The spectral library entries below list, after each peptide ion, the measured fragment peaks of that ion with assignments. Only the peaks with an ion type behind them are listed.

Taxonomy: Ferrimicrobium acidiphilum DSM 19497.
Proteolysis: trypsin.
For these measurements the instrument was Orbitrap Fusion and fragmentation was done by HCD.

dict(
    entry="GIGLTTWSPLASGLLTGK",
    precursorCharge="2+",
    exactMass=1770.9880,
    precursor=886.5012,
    Mz=[956.581,1043.613,1229.692,1431.787,1330.743,228.135,675.403,746.446,525.305,798.412,418.272,329.183],
    intensity=[100,97,64,46,41,16,15,14,14,10,9,7],
    assignment=["y10","y11","y12","y14","y13","b3","y7","y8","b6-H2O","b8-H2O","y4","LASG internal"]
)
Posterior probability: 99%

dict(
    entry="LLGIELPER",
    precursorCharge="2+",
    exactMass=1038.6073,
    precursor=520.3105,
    Mz=[813.445,643.337,199.180,514.299,227.175,284.197,926.529,401.210,756.424,625.326],
    intensity=[100,38,32,18,15,13,9,8,6,5],
    assignment=["y7","y5","a2","y4","b2","b3","y8","y3","y6","y5-H2O"]
)
Posterior probability: 99%

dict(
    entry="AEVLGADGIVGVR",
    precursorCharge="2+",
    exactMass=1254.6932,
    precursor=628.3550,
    Mz=[843.473,956.553,300.156,201.087,600.385,715.418,786.446,1055.625,185.165,213.161],
    intensity=[100,50,39,23,17,16,15,9,7,5],
    assignment=["y9","y10","b3","b2","y6","y7","y8","y11","VL-CO internal","VL internal"]
)
Posterior probability: 99%

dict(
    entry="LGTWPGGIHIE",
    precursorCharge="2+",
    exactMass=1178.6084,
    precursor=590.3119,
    Mz=[722.384,159.091,440.229,575.331,908.461,462.246,581.303,361.694,272.161,398.204,625.333,1066.541,260.139,288.134,454.734,171.112,270.122,159.078,496.255,254.148,143.118],
    intensity=[100,15,12,10,10,9,8,8,7,7,6,6,6,5,5,3,3,3,2,2,2],
    assignment=["y7","W immonium","b4-H2O","PGGIHI internal","y8","PGGIH internal","p-H2O²⁺","y7²⁺","b3","y3","y6","y10","TW-CO internal","TW internal","y8²⁺","b2","TW-H2O internal","GT internal","y9-H2O²⁺","b3-H2O","a2"]
)
Posterior probability: 99%